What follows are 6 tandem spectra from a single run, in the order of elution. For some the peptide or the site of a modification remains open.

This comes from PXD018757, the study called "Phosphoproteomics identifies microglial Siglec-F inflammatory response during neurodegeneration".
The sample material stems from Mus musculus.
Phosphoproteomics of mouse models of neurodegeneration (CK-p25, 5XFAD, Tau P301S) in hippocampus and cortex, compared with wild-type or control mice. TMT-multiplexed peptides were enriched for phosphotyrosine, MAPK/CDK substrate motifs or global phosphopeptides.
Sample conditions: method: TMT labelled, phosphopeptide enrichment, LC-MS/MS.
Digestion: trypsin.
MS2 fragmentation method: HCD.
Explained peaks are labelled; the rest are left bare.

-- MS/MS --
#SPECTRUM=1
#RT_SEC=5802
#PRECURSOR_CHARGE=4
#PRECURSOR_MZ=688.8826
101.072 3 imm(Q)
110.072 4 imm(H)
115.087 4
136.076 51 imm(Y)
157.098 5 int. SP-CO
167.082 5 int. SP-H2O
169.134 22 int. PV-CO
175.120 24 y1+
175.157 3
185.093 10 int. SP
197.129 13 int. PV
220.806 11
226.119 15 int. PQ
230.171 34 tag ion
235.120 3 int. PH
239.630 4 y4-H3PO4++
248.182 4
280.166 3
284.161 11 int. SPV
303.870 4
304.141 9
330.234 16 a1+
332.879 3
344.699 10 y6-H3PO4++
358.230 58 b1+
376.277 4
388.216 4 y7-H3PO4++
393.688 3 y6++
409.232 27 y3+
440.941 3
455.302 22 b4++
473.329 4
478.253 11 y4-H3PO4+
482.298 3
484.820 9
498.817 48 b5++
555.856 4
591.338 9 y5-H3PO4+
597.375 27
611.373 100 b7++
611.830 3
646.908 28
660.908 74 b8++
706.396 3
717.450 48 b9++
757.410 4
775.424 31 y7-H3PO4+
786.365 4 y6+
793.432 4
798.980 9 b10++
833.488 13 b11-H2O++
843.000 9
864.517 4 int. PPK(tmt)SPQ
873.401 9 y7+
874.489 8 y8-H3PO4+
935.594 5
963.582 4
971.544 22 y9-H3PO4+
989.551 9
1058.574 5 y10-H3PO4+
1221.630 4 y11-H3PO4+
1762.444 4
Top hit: (tmt)-QPPK(tmt)SPQVLYSPVSPLS(ph)PHR
P(correct): 99%
Mods: a TMT 6/10/11-plex tag on the N-terminus, a TMT 6/10/11-plex tag on K4 and phosphorylation on S17
Chemical formula: C117[13C]8H201N30[15N]2O35P
Intensity explained: 81%
Cleavages seen: 11 of 19
Neutral mass: 2751.501 Da
Order taken from the database: P2-K4, P6-Q7, S11-V13, P15-S17, P18-H19

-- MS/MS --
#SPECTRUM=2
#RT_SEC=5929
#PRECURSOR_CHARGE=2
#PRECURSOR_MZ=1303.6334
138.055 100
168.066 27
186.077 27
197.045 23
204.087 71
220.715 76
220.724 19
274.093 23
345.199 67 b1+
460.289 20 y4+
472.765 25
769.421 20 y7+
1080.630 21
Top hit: (tmt)-DVATS(ph)PISPTENNTTPPDALTR
P(correct): 35%
Close rivals: (tmt)-DVAT(ph)SPISPTENNTTPPDALTR, 10%; (tmt)-DVATSPIS(ph)PTENNTTPPDALTR, 5%
Too few site-determining ions to place the modification firmly.
Neutral mass: 2605.252 Da

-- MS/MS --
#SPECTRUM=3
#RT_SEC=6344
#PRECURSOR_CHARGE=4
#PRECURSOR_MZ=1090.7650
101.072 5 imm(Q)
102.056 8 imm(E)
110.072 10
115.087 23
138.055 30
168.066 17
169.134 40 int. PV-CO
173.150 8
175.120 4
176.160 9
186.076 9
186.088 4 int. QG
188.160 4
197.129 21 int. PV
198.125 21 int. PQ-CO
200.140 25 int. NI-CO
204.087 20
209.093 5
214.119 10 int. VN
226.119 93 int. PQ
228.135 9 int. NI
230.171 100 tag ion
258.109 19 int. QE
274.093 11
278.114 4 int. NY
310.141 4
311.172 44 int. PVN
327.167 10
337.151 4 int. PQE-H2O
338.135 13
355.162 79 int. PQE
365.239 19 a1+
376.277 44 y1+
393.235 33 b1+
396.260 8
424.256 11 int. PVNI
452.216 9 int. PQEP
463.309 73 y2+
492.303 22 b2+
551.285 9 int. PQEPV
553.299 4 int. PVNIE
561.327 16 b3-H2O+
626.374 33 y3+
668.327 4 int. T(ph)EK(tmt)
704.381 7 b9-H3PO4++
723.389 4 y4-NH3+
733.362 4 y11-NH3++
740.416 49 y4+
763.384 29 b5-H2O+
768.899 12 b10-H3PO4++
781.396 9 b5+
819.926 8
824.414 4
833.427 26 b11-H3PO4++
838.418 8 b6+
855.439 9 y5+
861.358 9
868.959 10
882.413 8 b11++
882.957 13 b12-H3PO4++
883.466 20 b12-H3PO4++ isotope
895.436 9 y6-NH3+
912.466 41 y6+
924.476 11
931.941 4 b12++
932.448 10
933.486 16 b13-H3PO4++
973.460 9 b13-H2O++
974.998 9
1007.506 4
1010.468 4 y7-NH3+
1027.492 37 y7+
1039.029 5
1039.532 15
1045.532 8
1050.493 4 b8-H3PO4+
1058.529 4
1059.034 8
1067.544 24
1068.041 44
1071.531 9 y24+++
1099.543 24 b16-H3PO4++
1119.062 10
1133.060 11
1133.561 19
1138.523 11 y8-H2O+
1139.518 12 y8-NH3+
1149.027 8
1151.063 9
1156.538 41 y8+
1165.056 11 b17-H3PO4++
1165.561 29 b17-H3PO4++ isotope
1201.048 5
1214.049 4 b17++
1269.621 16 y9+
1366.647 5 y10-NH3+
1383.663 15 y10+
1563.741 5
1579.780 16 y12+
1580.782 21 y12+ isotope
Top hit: (tmt)-YVSSDGT(ph)EK(tmt)EEVTM(ox)QGMPQEPVNIEDGDNYSK(tmt)
P(correct): 50%
Close rivals: (tmt)-YVS(ph)SDGTEK(tmt)EEVTMQGM(ox)PQEPVNIEDGDNYSK(tmt), 30%; (tmt)-YVSSDGT(ph)EK(tmt)EEVTMQGM(ox)PQEPVNIEDGDNYSK(tmt), 15%; (tmt)-YVSS(ph)DGTEK(tmt)EEVTMQGM(ox)PQEPVNIEDGDNYSK(tmt), 5%
Too few site-determining ions to place the modification firmly.
Neutral mass: 4359.031 Da

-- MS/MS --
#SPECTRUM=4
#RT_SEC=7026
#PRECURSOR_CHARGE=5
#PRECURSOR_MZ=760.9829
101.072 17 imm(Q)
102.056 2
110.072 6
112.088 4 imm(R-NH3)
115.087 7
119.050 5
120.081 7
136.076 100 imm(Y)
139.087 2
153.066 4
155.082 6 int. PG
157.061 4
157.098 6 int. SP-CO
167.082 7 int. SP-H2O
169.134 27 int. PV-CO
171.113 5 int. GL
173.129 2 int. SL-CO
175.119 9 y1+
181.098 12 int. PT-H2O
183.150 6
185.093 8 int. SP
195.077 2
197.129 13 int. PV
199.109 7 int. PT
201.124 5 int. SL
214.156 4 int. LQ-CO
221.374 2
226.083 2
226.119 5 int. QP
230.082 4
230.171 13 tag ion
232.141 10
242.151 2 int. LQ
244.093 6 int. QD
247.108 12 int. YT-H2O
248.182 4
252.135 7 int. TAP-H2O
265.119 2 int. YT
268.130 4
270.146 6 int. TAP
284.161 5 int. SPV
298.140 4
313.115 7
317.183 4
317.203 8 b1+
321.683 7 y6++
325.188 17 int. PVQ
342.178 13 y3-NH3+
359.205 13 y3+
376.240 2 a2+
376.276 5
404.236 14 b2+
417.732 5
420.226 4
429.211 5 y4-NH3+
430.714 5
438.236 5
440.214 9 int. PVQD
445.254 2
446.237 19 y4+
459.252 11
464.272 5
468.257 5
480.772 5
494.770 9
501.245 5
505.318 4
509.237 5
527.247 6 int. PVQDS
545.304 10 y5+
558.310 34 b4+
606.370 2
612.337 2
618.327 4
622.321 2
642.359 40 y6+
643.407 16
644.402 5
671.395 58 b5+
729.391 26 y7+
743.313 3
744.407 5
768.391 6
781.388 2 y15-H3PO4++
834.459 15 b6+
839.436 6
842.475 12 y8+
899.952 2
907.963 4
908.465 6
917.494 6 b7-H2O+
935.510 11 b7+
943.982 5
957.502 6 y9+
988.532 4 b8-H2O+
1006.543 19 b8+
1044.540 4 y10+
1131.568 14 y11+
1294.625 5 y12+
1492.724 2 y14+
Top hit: (tmt)-SSPGLYTAPVQDSLQPTAVS(ph)PTYSSDISPVSPSR
P(correct): 75%
Close rivals: (tmt)-SSPGLYTAPVQDS(ph)LQPTAVSPTYSSDISPVSPSR, 15%; (tmt)-SSPGLYTAPVQDSLQPT(ph)AVSPTYSSDISPVSPSR, 5%
Too few site-determining ions to place the modification firmly.
Neutral mass: 3799.878 Da

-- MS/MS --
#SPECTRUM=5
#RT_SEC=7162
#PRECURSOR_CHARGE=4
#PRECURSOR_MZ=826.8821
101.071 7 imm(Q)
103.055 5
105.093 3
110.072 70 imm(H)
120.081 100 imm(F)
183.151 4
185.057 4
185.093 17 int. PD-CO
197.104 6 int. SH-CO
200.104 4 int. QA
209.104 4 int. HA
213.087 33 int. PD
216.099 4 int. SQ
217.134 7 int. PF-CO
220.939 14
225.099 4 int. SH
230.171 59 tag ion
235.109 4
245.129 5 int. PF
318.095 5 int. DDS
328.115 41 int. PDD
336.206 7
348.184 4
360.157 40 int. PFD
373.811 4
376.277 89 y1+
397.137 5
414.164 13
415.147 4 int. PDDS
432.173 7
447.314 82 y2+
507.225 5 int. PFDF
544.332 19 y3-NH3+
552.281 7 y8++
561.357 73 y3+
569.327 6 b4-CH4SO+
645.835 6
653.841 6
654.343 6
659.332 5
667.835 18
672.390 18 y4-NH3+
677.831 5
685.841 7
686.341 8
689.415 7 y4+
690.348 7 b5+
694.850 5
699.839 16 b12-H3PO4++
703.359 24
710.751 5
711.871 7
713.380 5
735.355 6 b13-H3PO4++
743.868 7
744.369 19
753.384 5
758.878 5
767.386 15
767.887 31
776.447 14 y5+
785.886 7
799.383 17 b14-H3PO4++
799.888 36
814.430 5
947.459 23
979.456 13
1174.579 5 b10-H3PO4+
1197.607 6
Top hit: (tmt)-M(ox)GQAGS(ph)TISNSHAQPFDFPDDSQNAK(tmt)
P(correct): 55%
Close rivals: (tmt)-M(ox)GQAGST(ph)ISNSHAQPFDFPDDSQNAK(tmt), 25%; (tmt)-M(ox)GQAGSTIS(ph)NSHAQPFDFPDDSQNAK(tmt), 5%
Too few site-determining ions to place the modification firmly.
Neutral mass: 3303.499 Da

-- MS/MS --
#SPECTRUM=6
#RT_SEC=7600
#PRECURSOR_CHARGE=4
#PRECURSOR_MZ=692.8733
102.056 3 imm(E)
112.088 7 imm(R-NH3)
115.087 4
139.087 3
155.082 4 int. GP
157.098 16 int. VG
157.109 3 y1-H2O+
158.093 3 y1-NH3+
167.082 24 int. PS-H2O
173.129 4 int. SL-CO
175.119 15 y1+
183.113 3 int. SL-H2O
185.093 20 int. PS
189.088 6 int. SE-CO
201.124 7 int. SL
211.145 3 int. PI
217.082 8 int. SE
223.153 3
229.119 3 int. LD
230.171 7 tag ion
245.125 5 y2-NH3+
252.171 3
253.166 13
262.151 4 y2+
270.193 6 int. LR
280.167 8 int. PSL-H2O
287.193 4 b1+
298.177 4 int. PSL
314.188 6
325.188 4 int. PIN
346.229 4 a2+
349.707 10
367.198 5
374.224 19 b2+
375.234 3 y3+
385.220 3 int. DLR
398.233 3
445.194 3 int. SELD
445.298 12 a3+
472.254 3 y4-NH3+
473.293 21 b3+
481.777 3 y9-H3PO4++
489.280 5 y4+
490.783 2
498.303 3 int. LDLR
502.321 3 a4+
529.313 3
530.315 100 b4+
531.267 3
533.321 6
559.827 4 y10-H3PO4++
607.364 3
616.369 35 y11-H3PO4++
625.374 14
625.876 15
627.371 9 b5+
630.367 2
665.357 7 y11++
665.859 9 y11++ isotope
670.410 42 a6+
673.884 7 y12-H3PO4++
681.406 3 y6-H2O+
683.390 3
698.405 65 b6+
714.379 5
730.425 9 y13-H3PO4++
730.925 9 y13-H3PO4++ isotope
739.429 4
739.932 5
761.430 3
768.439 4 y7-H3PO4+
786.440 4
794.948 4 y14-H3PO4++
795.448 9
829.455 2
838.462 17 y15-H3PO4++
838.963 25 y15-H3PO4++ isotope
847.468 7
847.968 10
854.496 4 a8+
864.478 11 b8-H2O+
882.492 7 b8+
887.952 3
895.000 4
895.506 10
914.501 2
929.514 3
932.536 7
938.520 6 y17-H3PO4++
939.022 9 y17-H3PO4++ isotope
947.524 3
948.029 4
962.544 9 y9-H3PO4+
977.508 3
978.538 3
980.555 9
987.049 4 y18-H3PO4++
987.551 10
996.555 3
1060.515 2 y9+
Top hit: (tmt)-GSVGPAPSLSELDLRPPS(ph)PINLSR
P(correct): 99%
Mods: a TMT 6/10/11-plex tag on the N-terminus and phosphorylation on S18
Chemical formula: C115[13C]4H200N32[15N]O40P
Intensity explained: 75%
Cleavages seen: 13 of 23
Neutral mass: 2767.464 Da
Order taken from the database: P7-S8, L9-D13, L14-R15, P16-I20